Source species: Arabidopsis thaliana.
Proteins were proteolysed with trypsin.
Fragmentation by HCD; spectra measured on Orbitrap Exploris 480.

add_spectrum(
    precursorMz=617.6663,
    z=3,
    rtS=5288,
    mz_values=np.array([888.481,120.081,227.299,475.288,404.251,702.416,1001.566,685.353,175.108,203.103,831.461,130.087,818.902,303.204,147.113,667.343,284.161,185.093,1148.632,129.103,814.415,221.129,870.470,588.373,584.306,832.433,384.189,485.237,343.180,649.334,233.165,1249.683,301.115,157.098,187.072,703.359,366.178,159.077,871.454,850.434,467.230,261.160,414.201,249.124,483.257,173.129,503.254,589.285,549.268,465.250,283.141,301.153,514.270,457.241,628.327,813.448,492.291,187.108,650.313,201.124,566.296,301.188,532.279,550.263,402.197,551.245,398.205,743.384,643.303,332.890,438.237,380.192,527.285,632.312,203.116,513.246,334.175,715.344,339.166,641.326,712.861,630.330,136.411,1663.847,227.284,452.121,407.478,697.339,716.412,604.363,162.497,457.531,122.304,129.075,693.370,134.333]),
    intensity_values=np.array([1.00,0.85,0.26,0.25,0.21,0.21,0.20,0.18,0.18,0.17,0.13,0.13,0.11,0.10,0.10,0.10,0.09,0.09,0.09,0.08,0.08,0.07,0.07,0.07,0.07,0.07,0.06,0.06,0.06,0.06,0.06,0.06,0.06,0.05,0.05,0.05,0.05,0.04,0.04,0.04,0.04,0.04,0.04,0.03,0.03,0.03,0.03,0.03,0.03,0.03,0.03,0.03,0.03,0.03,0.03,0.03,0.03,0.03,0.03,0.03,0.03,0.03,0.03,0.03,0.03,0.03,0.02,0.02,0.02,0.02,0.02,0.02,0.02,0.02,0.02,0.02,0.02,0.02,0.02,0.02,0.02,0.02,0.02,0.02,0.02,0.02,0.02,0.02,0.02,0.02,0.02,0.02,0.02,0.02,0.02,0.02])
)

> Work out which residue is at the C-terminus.
That is lysine (K).

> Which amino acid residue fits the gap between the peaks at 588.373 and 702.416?
Gap: 114.043 | Match: asparagine (N) | Residue mass: 114.043

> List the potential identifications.
TTVGGSVTFLGENIATGVK, 99%

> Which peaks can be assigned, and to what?
888.481 = y9; 120.081 = imm(F); 475.288 = y5; 404.251 = y4; 702.416 = y7; 1001.566 = y10; 685.353 = b8-18; 175.108 = a2; 203.103 = b2; 831.461 = y8; 130.087 = y1-17; 303.204 = y3; 147.113 = y1; 284.161 = b3-18; 185.093 = b2-18; 1148.632 = y11; 129.103 = y1-18; 221.129 = int(TF-28); 870.470 = y9-18; 588.373 = y6; 584.306 = b7-18; 485.237 = b6-18; 233.165 = int(FL-28); 1249.683 = y12; 301.115 = int(GEN); 157.098 = int(VG); 187.072 = int(GE); 703.359 = b8; 159.077 = int(TG); 871.454 = y9-17; 850.434 = b9; 261.160 = int(FL); 414.201 = int(LGEN); 249.124 = int(TF); 173.129 = int(TV-28); 301.153 = int(VGGS); 813.448 = y8-18; 187.108 = int(SV); 201.124 = int(TV); 398.205 = b5-18